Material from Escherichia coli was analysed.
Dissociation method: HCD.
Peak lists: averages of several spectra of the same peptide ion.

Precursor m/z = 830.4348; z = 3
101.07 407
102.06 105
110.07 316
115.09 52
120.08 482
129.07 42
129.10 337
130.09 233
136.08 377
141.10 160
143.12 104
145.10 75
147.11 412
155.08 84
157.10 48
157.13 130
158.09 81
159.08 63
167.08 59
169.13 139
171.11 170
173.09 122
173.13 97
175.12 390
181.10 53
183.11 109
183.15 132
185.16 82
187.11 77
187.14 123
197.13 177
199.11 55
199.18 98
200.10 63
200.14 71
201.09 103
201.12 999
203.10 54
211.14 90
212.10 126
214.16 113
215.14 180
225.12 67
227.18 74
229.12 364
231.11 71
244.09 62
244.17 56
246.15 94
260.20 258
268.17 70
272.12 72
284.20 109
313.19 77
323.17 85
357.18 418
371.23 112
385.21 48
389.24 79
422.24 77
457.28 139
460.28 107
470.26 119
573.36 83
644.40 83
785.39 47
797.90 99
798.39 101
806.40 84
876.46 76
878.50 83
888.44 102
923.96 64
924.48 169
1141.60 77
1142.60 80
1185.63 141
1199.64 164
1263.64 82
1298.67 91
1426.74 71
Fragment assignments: y1 at 147.11 | y2 at 260.20 | y3 at 389.24 | y4 at 460.28 | y5 at 573.36 | y6 at 644.40 | y8 at 878.50 | y12 at 1298.67 | y14 at 1426.74 | y18^2 at 924.48 | b2 at 229.12 | b3 at 357.18 | b4 at 470.26 | y1-H2O at 129.10 | y1-NH3 at 130.09 | y3-H2O at 371.23 | a2 at 201.12 | internal QLA at 313.19 | internal PPQ at 323.17 | internal ALAE at 385.21 | internal PPQV at 422.24 | imm Q at 101.07 | imm E at 102.06 | imm Y at 136.08
Match: DIQLATPPQVGAPATEYAALAELK plus a sodium ion in place of a proton (+21.982 Da), site not determined
Confidence: high, 99%